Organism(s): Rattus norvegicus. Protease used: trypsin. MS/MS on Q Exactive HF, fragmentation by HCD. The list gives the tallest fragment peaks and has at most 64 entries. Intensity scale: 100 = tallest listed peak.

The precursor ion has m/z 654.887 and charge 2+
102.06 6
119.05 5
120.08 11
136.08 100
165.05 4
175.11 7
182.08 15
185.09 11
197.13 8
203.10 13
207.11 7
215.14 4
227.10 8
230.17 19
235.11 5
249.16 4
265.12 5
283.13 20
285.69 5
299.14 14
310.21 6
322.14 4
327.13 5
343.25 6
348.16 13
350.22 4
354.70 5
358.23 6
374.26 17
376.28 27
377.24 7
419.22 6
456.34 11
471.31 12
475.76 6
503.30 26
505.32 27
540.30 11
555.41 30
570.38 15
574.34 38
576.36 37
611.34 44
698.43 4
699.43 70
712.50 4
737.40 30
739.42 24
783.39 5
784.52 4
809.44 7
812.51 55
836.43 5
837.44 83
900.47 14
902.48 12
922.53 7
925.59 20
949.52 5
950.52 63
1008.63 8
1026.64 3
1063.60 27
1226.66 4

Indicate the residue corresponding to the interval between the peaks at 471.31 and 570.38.
The step is 99.07; valine (V) has residue mass 99.07 and matches it.

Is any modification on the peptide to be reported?
Yes, modified as follows: a TMT 6/10/11-plex tag on the N-terminus.

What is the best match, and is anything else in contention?
1) [TMT6plex]-QIVEILTTY (0.99)

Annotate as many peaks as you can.
102.06,immonium E
136.08,immonium Y
182.08,y1
230.17,tag ion
265.12,y2-H2O
283.13,y2
358.23,b1
471.31,b2
570.38,b3
699.43,b4
812.51,b5
925.59,b6
1008.63,b7-H2O
1026.64,b7